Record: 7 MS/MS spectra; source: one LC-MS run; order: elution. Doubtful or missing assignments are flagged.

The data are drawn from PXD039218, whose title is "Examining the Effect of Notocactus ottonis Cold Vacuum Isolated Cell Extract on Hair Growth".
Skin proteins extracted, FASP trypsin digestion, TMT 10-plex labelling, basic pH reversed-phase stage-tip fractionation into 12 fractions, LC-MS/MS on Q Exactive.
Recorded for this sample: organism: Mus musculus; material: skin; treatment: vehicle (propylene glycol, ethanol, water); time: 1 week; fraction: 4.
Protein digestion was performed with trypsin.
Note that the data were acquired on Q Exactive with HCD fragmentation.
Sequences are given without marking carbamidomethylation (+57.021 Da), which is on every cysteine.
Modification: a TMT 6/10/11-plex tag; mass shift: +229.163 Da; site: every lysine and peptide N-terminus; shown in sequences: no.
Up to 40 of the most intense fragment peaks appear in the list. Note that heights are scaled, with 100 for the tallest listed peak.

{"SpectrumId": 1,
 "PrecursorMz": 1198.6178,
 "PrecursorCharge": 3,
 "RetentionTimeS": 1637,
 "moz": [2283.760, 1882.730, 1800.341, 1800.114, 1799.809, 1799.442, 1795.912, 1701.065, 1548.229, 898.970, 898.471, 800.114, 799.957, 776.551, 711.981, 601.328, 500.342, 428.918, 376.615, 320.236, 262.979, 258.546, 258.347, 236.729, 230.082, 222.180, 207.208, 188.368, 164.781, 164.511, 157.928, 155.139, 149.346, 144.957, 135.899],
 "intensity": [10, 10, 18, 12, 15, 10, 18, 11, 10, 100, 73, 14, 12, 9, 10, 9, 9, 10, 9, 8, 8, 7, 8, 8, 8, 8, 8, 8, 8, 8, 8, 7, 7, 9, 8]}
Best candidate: GYLCEHVLVGENLQAVEWFEESVTSTVIR (prob. 0.25)
Fragment matches: -

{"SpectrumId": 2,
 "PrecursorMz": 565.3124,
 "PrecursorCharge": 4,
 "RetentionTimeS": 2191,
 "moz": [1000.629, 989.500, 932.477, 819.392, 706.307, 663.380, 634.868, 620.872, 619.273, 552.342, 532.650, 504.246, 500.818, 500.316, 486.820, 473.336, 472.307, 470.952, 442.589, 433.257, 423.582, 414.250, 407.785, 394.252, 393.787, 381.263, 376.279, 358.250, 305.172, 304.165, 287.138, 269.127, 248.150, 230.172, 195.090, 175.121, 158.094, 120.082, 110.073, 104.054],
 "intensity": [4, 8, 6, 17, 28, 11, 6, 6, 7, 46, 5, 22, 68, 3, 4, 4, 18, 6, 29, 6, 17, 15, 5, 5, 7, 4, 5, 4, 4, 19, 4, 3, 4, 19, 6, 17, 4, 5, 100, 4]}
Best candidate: KQVEGMHGLISDAEER via the M+1 peak (prob. 0.99)
From protein: Keratin, type II cytoskeletal 1b (Krt77, Q6IFZ6)
Fragment matches:
| m/z | ion |
|---|---|
| 175.121 | y1 |
| 304.165 | y2 |
| 504.246 | y4 |
| 619.273 | y5 |
| 706.307 | y6 |
| 819.392 | y7 |
| 932.477 | y8 |
| 989.500 | y9 |
| 358.250 | b2++ |
| 407.785 | b3++ |
| 472.307 | b4++ |
| 1000.629 | b5 |
| 500.818 | b5++ |
| 634.868 | b7++ |
| 423.582 | b7+++ |
| 663.380 | b8++ |
| 442.589 | b8+++ |
| 158.094 | y1-NH3 |
| 287.138 | y2-NH3 |
| 195.090 | HG internal |
| 104.054 | imm. M |
| 110.073 | imm. H |
| 230.172 | intact tag |

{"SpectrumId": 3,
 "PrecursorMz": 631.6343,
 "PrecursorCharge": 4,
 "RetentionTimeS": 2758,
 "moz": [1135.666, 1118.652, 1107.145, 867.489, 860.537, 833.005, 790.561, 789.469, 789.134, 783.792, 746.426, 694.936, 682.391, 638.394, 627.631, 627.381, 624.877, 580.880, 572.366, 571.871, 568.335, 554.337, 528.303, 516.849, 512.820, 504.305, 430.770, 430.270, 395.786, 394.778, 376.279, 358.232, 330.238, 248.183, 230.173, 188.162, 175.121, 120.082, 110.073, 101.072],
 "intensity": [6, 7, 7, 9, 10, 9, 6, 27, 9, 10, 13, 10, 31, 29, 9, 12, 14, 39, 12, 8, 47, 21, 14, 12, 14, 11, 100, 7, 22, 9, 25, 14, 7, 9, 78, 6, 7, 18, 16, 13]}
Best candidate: KGTDFQLN(deam)QLEGKK (prob. 0.99)
Fragment matches:
| m/z | ion |
|---|---|
| 376.279 | y1 |
| 790.561 | y3 |
| 395.786 | y3++ |
| 516.849 | y5++ |
| 580.880 | y6++ |
| 638.394 | y7++ |
| 694.936 | y8++ |
| 860.537 | b4 |
| 430.770 | b4++ |
| 504.305 | b5++ |
| 1135.666 | b6 |
| 568.335 | b6++ |
| 624.877 | b7++ |
| 682.391 | b8++ |
| 746.426 | b9++ |
| 867.489 | b11++ |
| 571.871 | y6-H2O++ |
| 572.366 | y6-NH3++ |
| 627.381 | prec-NH3++++ |
| 101.072 | imm. Q |
| 120.082 | imm. F |
| 230.173 | intact tag |
| 627.631 | prec-NH3++++ isotope |

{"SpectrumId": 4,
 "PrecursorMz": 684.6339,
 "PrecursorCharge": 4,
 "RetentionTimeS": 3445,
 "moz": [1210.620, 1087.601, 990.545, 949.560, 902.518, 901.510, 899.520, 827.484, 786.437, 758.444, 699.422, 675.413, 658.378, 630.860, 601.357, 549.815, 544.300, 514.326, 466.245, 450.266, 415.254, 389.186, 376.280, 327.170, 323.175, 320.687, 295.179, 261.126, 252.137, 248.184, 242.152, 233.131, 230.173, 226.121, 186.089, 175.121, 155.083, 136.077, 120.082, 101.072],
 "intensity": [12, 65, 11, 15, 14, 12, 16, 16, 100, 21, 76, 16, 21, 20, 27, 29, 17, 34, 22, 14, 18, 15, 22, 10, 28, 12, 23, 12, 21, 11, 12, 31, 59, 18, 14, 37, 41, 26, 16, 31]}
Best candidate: GQVSGQIQAVGAPGPAPYQPQTVVR via the M+1 peak (prob. 0.90)
From protein: KPRP N-terminal and LCE C-terminal like protein (Kplce, G5E8Z3)
Fragment matches:
| m/z | ion |
|---|---|
| 175.121 | y1 |
| 699.422 | y6 |
| 827.484 | y7 |
| 990.545 | y8 |
| 1087.601 | y9 |
| 544.300 | y9++ |
| 415.254 | b2 |
| 514.326 | b3 |
| 601.357 | b4 |
| 658.378 | b5 |
| 786.437 | b6 |
| 899.520 | b7 |
| 758.444 | a6 |
| 155.083 | PG internal |
| 186.089 | GQ internal |
| 226.121 | QP internal |
| 233.131 | PY-CO internal |
| 242.152 | QI internal |
| 252.137 | PGP internal |
| 261.126 | PY internal |
| 323.175 | APGP internal |
| 327.170 | PQT internal |
| 389.186 | PYQ internal |
| 101.072 | imm. Q |
| 136.077 | imm. Y |
| 230.173 | intact tag |

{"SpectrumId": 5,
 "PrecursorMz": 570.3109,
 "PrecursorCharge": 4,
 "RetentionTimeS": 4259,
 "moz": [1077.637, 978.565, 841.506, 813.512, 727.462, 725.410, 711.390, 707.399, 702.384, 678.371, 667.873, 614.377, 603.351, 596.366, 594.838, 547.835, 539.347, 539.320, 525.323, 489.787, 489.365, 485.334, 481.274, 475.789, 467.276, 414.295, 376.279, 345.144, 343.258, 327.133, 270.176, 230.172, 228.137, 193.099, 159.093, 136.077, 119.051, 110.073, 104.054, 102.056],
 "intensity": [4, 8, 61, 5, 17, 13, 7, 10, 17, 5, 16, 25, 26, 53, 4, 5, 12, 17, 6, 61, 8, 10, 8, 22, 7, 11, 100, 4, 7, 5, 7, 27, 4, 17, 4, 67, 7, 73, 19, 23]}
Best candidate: LAAELNHVQESMEGYK via the M+1 peak (prob. 0.95)
From protein: Keratin, type II cuticular 87 (Krt87, Q6IMF0)
Fragment matches:
| m/z | ion |
|---|---|
| 376.279 | y1 |
| 539.347 | y2 |
| 270.176 | y2++ |
| 596.366 | y3 |
| 725.410 | y4 |
| 343.258 | b1 |
| 414.295 | b2 |
| 485.334 | b3 |
| 614.377 | b4 |
| 727.462 | b5 |
| 841.506 | b6 |
| 978.565 | b7 |
| 489.787 | b7++ |
| 1077.637 | b8 |
| 539.320 | b8++ |
| 603.351 | b9++ |
| 667.873 | b10++ |
| 711.390 | b11++ |
| 707.399 | y4-H2O |
| 481.274 | b7-NH3++ |
| 594.838 | b9-NH3++ |
| 702.384 | b11-H2O++ |
| 813.512 | a6 |
| 228.137 | LN internal |
| 327.133 | QES-H2O internal |
| 345.144 | QES internal |
| 102.056 | imm. E |
| 104.054 | imm. M |
| 110.073 | imm. H |
| 136.077 | imm. Y |
| 230.172 | intact tag |

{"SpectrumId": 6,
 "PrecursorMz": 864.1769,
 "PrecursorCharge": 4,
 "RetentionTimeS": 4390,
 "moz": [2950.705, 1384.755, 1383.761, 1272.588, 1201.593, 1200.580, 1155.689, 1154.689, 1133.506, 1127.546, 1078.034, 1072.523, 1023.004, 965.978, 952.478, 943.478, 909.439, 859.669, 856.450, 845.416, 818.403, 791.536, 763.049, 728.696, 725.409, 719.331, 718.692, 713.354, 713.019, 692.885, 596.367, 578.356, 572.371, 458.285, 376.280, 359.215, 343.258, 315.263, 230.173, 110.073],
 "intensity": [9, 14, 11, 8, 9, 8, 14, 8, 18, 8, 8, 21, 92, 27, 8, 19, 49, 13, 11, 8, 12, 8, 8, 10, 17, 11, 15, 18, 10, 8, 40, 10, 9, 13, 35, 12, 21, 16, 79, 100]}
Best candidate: EAECVEADSGRLAAELNHAQESMEGYK via the M+1 peak (prob. 0.98)
Fragment matches:
| m/z | ion |
|---|---|
| 376.280 | y1 |
| 596.367 | y3 |
| 725.409 | y4 |
| 856.450 | y5 |
| 943.478 | y6 |
| 1072.523 | y7 |
| 1200.580 | y8 |
| 359.215 | b1 |
| 719.331 | b4 |
| 818.403 | b5 |
| 1133.506 | b8 |
| 909.439 | b15++ |
| 965.978 | b16++ |
| 1023.004 | b17++ |
| 578.356 | y3-H2O |
| 859.669 | prec-NH3++++ |
| 110.073 | imm. H |
| 230.173 | intact tag |
| 1201.593 | y8 isotope |

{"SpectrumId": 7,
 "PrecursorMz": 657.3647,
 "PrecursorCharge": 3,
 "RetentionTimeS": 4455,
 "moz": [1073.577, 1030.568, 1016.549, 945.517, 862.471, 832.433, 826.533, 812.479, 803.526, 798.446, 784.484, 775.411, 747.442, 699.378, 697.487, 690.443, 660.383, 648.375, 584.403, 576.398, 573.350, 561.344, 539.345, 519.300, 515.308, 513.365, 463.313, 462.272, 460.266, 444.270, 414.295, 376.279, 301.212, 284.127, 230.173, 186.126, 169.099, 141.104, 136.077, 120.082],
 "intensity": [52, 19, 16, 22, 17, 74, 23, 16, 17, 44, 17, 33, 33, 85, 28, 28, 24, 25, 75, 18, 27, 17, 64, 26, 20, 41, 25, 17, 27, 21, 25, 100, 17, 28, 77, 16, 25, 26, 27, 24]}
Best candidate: TELSN(deam)GLAGVVCYK (prob. 0.99)
From protein: Complement factor I (Cfi, Q61129)
Fragment matches:
| m/z | ion |
|---|---|
| 376.279 | y1 |
| 539.345 | y2 |
| 699.378 | y3 |
| 798.446 | y4 |
| 460.266 | b2 |
| 573.350 | b3 |
| 660.383 | b4 |
| 775.411 | b5 |
| 832.433 | b6 |
| 945.517 | b7 |
| 1016.549 | b8 |
| 1073.577 | b9 |
| 136.077 | imm. Y |
| 230.173 | intact tag |